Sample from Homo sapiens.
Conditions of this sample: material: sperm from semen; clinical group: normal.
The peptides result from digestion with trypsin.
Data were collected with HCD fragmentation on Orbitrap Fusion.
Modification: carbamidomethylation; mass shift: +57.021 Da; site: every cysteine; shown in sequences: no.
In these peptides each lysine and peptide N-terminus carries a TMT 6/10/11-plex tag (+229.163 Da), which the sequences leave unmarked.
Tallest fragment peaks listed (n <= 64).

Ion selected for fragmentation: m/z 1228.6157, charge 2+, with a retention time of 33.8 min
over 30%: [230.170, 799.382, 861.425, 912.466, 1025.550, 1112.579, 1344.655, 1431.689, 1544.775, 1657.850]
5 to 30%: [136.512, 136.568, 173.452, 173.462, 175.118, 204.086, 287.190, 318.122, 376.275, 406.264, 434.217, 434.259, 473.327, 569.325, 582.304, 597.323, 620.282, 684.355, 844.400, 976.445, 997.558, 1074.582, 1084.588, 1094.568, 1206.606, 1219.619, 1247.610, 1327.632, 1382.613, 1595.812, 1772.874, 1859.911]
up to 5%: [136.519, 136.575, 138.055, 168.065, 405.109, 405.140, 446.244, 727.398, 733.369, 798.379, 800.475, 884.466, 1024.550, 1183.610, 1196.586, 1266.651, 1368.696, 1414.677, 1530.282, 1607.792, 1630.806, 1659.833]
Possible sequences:
* GFYSDILSPGTLDQLGEVCR, probability 99%
Modified residues: only the fixed ones
Intensity explained: 81%
From protein: Dynein axonemal heavy chain 1 (DNAH1, Q9P2D7)
Residues: 96-115
Measured neutral mass: 2455.217 Da
What each peak is: b5 (799.382), y7 (861.425), y12 (1344.655), b7 (1025.550), b8 (1112.579), y13 (1431.689), b6 (912.466), y15 (1657.850), whole tag (230.170), y14 (1544.775), b2 (434.259), precursor-H2O++ (1219.619), b3 (597.323), b13 (1595.812), a2 (406.264), y3 (434.217), a3 (569.325), y17 (1859.911), b8-H2O (1094.568), y11 (1247.610), y8 (976.445), y1 (175.118), b4 (684.355), y7-NH3 (844.400), y5 (620.282), b1 (287.190), y12-NH3 (1327.632), a8 (1084.588), y16 (1772.874), y2-NH3 (318.122), a7 (997.558), a6 (884.466), y6 (733.369), b10 (1266.651)